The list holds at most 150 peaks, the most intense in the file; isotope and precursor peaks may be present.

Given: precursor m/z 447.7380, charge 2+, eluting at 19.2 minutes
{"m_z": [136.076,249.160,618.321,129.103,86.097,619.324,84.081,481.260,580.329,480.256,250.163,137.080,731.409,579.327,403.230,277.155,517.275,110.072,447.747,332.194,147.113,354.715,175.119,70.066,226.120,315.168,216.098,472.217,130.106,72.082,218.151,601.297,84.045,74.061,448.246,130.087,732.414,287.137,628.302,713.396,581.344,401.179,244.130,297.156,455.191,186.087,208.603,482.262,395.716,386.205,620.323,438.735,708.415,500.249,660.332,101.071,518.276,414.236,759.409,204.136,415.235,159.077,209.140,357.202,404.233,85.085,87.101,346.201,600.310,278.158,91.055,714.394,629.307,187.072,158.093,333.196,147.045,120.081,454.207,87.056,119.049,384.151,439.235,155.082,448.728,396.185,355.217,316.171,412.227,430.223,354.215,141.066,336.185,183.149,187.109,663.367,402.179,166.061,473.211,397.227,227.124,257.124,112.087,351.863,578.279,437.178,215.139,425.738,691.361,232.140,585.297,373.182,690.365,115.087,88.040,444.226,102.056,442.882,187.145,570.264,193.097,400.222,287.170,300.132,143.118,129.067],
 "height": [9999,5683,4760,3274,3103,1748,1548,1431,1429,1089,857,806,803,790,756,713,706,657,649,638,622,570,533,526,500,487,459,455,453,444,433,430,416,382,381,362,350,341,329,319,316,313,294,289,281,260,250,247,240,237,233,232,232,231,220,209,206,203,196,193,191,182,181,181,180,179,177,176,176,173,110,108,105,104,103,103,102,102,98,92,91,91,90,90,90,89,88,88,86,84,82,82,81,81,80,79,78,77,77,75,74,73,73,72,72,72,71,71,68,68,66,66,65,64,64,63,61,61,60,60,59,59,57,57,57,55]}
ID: YLTNANAK [confident, 99%]
PTMs: none; Elemental formula: C39H63N11O13; Calculated monoisotopic mass: 893.4607 Da; Backbone bonds with an ion: 7 of 7; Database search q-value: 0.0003; Observed mass: 893.461 Da; Residues whose order the peaks leave open: none
Ions assigned: 147.113 = y1 | 218.151 = y2 | 332.194 = y3 | 403.230 = y4 | 517.275 = y5 | 618.321 = y6 | 731.409 = y7 | 277.155 = b2 | 129.103 = y1-H2O | 130.087 = y1-NH3 | 315.168 = y3-NH3 | 386.205 = y4-NH3 | 500.249 = y5-NH3 | 600.310 = y6-H2O | 601.297 = y6-NH3 | 713.396 = y7-H2O | 357.202 = y7-H2O++ | 249.160 = a2 | 438.735 = precursor-H2O++ | 158.093 = int(NA-CO) | 186.087 = int(NA) | 187.145 = int(LT-CO) | 215.139 = int(LT) | 216.098 = int(TN) | 257.124 = int(ANA) | 287.137 = int(TNA) | 300.132 = int(NAN) | 400.222 = int(LTNA) | 401.179 = int(TNAN) | 74.061 = immonium T | 84.081 = immonium K-NH3 | 86.097 = immonium L/I | 87.056 = immonium N | 136.076 = immonium Y | 85.085 = immonium K-NH3 isotope | 87.101 = immonium L/I isotope | 130.106 = y1-H2O isotope | 137.080 = immonium Y isotope | 250.163 = a2 isotope | 278.158 = b2 isotope | 316.171 = y3-NH3 isotope | 333.196 = y3 isotope | 402.179 = int(TNAN) isotope | 404.233 = y4 isotope | 439.235 = precursor-H2O++ isotope | 518.276 = y5 isotope | 619.324 = y6 isotope | 620.323 = y6 2nd isotope | 714.394 = y7-H2O isotope | 732.414 = y7 isotope

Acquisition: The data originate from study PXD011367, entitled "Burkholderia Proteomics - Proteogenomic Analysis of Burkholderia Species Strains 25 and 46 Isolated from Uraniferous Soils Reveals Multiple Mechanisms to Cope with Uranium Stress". Species: Burkholderia sp. H5.7(2011). Sample details: strain: SRS-46; genome: SAMN08567954; material: cells; treatment: untreated (no uranium); dose: 0 µM uranium; time: 1 day; medium: 4 M medium with 0.04% yeast extract. Proteolytic enzyme: trypsin. Instrument used: Q Exactive.